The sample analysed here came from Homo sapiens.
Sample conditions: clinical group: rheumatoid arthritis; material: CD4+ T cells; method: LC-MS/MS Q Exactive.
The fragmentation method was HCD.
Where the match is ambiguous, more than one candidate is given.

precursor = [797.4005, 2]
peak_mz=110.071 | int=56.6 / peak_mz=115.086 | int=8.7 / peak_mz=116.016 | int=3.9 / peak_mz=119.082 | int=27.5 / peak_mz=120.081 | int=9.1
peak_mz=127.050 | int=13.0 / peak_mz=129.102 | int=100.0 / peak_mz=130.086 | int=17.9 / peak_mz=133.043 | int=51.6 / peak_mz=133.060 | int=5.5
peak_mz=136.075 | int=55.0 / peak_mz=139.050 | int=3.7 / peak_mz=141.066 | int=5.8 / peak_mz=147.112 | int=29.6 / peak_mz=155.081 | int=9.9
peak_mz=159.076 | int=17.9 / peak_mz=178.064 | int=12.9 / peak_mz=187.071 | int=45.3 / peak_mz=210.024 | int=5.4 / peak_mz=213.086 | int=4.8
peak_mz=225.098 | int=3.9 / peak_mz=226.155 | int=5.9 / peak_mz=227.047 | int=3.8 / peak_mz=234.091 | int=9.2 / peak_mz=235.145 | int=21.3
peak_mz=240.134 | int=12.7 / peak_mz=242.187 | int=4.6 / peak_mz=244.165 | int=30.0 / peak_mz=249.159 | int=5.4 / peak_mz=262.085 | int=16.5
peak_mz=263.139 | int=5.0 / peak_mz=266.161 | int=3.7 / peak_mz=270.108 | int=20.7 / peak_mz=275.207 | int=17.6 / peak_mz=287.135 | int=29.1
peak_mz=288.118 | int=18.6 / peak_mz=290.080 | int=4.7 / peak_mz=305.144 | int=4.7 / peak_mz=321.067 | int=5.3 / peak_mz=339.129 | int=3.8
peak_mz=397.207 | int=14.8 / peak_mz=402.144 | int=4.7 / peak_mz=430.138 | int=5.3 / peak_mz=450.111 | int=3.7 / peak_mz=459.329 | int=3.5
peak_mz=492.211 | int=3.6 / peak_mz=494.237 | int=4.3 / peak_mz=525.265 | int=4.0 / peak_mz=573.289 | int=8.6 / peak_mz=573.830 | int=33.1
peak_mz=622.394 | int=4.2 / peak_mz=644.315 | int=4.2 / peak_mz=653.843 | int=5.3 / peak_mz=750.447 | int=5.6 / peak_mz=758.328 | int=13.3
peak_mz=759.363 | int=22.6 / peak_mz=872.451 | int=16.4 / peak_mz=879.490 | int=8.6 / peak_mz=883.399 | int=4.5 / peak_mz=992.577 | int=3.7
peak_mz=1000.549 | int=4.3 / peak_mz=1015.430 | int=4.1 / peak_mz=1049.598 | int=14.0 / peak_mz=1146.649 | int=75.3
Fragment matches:
y1+ 147.112
y2+ 275.207
y4+ 459.329
y5+ 622.394
y6+ 750.447
y7+ 879.490
y8+ 992.577
y9+ 1049.598
y10+ 1146.649
y10++ 573.830
y11++ 653.843
b2+ 187.071
b3+ 288.118
y1-H2O+ 129.102
y1-NH3+ 130.086
b3-H2O+ 270.108
b4-H2O+ 430.138
a2+ 159.076
internal-PGLE 397.207
internal-EQYA 492.211
internal-PGLEQ 525.265
immonium C(cam) 133.043
immonium Y 136.075
Likeliest peptide: GETC[Carbamidomethyl]PGLEQYAIKK (99%)
Calculated monoisotopic mass: 1592.7868 Da | Matched intensity: 57% | Bond coverage: 11 of 13 | Protein match: T-complex protein 1 subunit theta (CCT8, P50990) | Position in protein: 427-440 | Protein's organism: Homo sapiens | Measured neutral mass: 1592.786 Da | Residues the ladder does not order: G1-E2, A11-I12